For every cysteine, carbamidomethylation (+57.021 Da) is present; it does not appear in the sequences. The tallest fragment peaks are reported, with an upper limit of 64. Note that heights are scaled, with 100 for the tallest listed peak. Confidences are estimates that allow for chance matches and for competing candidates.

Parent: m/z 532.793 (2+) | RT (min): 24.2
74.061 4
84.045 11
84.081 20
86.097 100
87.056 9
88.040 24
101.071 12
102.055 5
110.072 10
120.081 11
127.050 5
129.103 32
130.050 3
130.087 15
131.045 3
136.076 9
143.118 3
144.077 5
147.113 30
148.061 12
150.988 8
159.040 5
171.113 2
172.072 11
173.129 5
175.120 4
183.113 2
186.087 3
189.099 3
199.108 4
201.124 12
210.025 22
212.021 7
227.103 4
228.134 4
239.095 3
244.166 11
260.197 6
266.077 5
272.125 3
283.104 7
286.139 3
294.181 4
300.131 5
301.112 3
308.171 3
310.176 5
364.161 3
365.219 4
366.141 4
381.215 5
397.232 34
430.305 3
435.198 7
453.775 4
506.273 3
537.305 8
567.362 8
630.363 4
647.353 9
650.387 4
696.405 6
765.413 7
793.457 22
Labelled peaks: 147.113 is y1, 260.197 is y2, 430.305 is y4, 567.362 is y5, 696.405 is y6, 793.457 is y7, 397.232 is y7^2, 453.775 is y8^2, 159.040 is b1, 272.125 is b2, 129.103 is y1-H2O, 130.087 is y1-NH3, 131.045 is a1, 143.118 is int. AV-CO, 171.113 is int. AV, 199.108 is int. PE-CO, 227.103 is int. PE, 308.171 is int. HAV, 364.161 is int. PEH, 435.198 is int. PEHA, 647.353 is int. PEHAVL, 84.045 is E-H2O immonium, 84.081 is K-NH3 immonium, 86.097 is L/I immonium, 88.040 is D immonium, 102.055 is E immonium, 110.072 is H immonium
Proposed peptides:
1. (+43.01)-DLPEHAVLK [0.85]
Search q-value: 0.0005; Order not fixed by the main ion series: A6-V7

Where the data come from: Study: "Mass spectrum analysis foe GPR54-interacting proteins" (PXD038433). The specimen is from Mus musculus. The digestion used trypsin. Mass spectrometer: Q Exactive. Fragmentation method: HCD.